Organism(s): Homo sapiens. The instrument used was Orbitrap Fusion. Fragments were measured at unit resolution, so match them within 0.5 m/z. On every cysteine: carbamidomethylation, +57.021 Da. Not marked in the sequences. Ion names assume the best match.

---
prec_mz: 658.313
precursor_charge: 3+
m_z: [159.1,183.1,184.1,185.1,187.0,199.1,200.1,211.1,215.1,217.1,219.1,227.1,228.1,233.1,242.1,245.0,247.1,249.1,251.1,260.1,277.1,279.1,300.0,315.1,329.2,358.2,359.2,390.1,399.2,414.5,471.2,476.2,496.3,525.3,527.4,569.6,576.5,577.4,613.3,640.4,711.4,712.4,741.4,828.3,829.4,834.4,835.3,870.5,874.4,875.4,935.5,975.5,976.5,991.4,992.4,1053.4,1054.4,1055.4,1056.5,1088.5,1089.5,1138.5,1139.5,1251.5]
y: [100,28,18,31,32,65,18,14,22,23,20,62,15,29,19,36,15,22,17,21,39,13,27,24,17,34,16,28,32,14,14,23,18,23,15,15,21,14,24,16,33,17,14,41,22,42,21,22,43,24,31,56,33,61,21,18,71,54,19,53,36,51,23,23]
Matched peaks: 185.1 -> y1, 242.1 -> y2, 329.2 -> y3, 476.2 -> y4, 613.3 -> y5, 741.4 -> y6, 828.3 -> y7, 991.4 -> y8, 496.3 -> y8(2+), 1138.5 -> y9, 569.6 -> y9(2+), 1251.5 -> y10, 187.0 -> b2, 315.1 -> b3, 159.1 -> a2, 829.4 -> y7 isotope, 992.4 -> y8 isotope, 1139.5 -> y9 isotope
Top hit: SVQMFELFYSQHFSGR(+10) (0.99)
PTMs: a heavy SILAC label on R16 | Molecular formula: C84[13C]6H127N19[15N]4O25S | Calculated mass: 1971.9177 Da | Explained intensity: 30% | Cleavages seen: 12 of 15 | Protein match: Cullin-2 (CUL2, Q13617) | Position in protein: 536-551 | Taxon: Homo sapiens | Measured neutral mass: 1971.917 Da | Residues the ladder does not order: S1-V2, M4-E6